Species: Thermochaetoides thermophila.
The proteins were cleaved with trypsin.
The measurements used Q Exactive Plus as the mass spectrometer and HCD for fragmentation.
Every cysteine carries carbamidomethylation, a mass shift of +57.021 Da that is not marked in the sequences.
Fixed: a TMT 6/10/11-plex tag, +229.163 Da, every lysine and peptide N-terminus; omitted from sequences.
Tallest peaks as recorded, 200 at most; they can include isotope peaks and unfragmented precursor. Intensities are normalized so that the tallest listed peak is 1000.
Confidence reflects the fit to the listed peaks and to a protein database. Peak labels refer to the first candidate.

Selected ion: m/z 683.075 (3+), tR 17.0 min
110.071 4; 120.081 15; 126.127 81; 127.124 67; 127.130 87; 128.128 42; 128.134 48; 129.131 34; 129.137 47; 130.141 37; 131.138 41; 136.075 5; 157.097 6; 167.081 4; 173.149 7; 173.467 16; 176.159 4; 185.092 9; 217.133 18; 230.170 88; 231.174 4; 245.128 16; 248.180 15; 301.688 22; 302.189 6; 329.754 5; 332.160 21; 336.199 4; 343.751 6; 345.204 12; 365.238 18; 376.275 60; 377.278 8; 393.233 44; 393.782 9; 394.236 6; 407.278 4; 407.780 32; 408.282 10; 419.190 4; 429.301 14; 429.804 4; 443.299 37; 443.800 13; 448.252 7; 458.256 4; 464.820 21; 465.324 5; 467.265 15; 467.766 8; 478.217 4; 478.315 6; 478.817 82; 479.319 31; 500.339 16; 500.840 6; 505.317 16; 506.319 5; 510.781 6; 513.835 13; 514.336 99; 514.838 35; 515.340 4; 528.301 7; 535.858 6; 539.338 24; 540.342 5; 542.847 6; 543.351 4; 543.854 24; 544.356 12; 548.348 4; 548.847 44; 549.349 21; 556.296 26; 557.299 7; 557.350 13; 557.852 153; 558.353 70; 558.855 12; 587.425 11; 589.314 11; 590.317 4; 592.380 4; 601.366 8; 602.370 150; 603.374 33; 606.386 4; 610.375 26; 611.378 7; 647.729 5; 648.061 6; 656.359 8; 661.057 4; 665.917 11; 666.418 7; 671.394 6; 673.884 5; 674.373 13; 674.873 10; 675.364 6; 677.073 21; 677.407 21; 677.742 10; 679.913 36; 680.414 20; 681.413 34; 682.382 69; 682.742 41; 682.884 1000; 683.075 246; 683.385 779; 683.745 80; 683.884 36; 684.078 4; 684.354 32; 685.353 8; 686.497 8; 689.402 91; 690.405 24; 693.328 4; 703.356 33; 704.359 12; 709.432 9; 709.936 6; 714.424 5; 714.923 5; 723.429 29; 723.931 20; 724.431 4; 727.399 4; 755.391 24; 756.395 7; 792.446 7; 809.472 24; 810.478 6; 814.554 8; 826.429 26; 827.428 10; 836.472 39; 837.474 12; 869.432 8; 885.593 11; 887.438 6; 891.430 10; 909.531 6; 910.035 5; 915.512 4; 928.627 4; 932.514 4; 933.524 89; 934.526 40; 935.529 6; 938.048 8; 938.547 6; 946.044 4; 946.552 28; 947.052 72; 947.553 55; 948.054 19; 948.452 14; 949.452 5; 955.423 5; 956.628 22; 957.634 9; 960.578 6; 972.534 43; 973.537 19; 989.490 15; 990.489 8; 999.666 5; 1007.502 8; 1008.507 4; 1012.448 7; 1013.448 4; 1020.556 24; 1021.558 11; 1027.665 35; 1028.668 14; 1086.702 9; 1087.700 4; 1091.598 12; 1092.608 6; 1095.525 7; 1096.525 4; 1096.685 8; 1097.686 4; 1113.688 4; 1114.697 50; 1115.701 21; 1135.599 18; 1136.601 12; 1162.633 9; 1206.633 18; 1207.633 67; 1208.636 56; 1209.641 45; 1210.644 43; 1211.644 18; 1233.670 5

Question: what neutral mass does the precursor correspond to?
Take the m/z, subtract 1.00728, multiply what remains by 3, and you get 2046.203 Da.

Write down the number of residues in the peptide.
It has 13 residues.

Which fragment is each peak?
y1 +K at 376.28 | y2 +E at 505.32 | y3 +P at 602.37 | y3 2+ at 301.69 | y4 +S at 689.40 | y4 2+ at 345.20 | y5 +F at 836.47 | y6 +P at 933.52 | y6 2+ at 467.27 | y7 +S at 1020.56 | y7 2+ at 510.78 | y8 +A at 1091.60 | y9 +A at 1162.63 | y10 +A at 1233.67 | b1 +K at 587.43 | b2 +V at 686.50 | b2 2+ at 343.75 | b3 +Q at 814.55 | b3 2+ at 407.78 | b4 +A at 885.59 | b4 2+ at 443.30 | b5 +A at 956.63 | b5 2+ at 478.82 | b6 +A at 1027.67 | b6 2+ at 514.34 | b7 +S at 1114.70 | b7 2+ at 557.85 | b9 2+ +PF at 679.91 | b10 2+ +S at 723.43 | y4-H2O at 671.39 | y4-H2O 2+ at 336.20 | y6-H2O at 915.51 | y6-H2O 2+ at 458.26 | b7-H2O at 1096.69 | b7-H2O 2+ at 548.85 | b10-H2O 2+ at 714.42 | a5 at 928.63 | a6 at 999.67 | a7 at 1086.70 | precursor-H2O 3+ at 677.07 | precursor 3+ at 683.08 | int SP-CO at 157.10 | int SP-H2O at 167.08 | int SP at 185.09 | int PF-CO at 217.13 | int PF at 245.13 | int SPF at 332.16 | int SPFS at 419.19 | imm F at 120.08 | whole tag at 230.17 | tag reporter at 126.13 | tag reporter at 127.12 | tag reporter at 127.13 | tag reporter at 128.13 | tag reporter at 128.13 | tag reporter at 129.13 | tag reporter at 129.14 | tag reporter at 130.14 | tag reporter at 131.14 | whole tag M+1 at 231.17 | y3 2+ M+1 at 302.19 | y1 M+1 at 377.28 | b3 2+ M+1 at 408.28 | b4 2+ M+1 at 443.80 | y6 2+ M+1 at 467.77 | b5 2+ M+1 at 479.32 | y2 M+1 at 506.32 | b6 2+ M+1 at 514.84 | b6 2+ M+2 at 515.34 | b7-H2O 2+ M+1 at 549.35 | b7 2+ M+1 at 558.35 | b7 2+ M+2 at 558.86 | y3 M+1 at 603.37 | precursor-H2O 3+ M+1 at 677.41 | precursor-H2O 3+ M+2 at 677.74 | b9 2+ M+1 at 680.41 | y4 M+1 at 690.41 | b10-H2O 2+ M+1 at 714.92 | b10 2+ M+1 at 723.93 | b10 2+ M+2 at 724.43 | y5 M+1 at 837.47 | y6 M+1 at 934.53 | y6 M+2 at 935.53 | b5 M+1 at 957.63 | y7 M+1 at 1021.56 | b6 M+1 at 1028.67 | a7 M+1 at 1087.70 | y8 M+1 at 1092.61 | b7-H2O M+1 at 1097.69 | b7 M+1 at 1115.70

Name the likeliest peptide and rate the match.
KVQAAASPFSPEK
Match confidence: 99%
Likely interfering peptide: YYQAAYK/2 at m/z 682.88, with y2 at 539.34 | b2 at 556.30 | y3 at 610.38 | y4 at 681.41 | b3 at 684.35 | b4 at 755.39 | y5 at 809.47 | b5 at 826.43 | y6 at 972.53 | b6 at 989.49